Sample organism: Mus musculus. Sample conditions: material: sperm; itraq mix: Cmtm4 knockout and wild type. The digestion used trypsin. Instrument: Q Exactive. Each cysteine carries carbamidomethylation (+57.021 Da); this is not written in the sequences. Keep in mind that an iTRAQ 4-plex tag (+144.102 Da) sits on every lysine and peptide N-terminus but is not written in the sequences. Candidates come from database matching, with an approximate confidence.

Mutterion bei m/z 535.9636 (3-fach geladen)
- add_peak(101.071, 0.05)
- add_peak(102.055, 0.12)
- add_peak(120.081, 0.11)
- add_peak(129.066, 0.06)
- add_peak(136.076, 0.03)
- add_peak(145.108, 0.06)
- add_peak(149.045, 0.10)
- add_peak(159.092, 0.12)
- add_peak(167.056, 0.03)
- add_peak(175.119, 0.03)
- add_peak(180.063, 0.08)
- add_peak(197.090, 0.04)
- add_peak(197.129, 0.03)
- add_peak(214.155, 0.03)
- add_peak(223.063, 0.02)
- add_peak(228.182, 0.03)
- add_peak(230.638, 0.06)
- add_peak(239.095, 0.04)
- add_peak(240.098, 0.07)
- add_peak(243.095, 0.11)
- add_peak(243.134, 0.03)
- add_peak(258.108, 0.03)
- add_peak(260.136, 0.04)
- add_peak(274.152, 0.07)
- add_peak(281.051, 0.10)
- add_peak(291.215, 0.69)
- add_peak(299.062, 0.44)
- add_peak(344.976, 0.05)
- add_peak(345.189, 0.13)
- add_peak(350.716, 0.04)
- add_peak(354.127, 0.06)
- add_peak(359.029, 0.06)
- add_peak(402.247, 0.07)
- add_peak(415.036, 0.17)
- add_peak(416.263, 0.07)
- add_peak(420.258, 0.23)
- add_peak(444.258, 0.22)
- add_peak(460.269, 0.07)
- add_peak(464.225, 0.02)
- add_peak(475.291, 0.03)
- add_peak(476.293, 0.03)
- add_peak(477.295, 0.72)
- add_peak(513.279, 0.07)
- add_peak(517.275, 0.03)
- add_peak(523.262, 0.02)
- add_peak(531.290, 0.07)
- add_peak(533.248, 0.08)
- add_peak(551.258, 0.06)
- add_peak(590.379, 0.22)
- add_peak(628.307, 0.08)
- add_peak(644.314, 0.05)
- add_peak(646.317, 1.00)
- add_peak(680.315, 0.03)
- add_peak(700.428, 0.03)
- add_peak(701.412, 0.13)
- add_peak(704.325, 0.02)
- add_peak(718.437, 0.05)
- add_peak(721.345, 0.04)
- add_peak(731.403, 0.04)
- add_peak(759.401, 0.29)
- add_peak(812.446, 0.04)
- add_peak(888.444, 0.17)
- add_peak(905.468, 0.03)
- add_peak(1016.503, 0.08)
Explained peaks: 101.071 imm Q, 102.055 imm E, 145.108 cleaved tag, 159.092 imm W, 230.638 y2-NH3++, 240.098 internal EQ-H2O, 243.134 internal LE, 258.108 internal EQ, 274.152 b1, 291.215 y1, 345.189 b2, 416.263 a3, 444.258 b3, 460.269 y2-NH3, 477.295 y2, 513.279 b4-H2O, 531.290 b4, 590.379 y3, 628.307 b5-H2O, 646.317 b5, 700.428 y4-H2O, 701.412 y4-NH3, 718.437 y4, 731.403 a6, 759.401 b6, 888.444 b7, 1016.503 b8
Proposed peptides:
1. EAVSDLEQLWK, 99%
Chemical formula: C67[13C]6H116N16[15N]2O22; Precursor mass error: +2.2 ppm; Explained intensity: 66%; Bond coverage: 10 of 10; Protein: Signal recognition particle subunit SRP72 (Srp72, F8VQC1); Neutral mass: 1604.869 Da; Residues the ladder does not order: none